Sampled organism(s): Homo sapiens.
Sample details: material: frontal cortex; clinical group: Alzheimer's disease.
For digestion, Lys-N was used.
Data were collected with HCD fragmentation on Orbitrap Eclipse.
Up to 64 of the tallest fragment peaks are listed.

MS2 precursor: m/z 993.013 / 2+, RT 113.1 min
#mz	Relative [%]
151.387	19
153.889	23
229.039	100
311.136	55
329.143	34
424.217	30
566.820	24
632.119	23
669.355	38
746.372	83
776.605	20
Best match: [Acetyl]-AQSINITELNLPQLEM[Oxidation]L - 0.60
Precursor neutral mass: 1984.011 Da
Explained peaks:
y6 746.372
b3-H2O 311.136
b6 669.355
b3 329.143
b4-H2O 424.217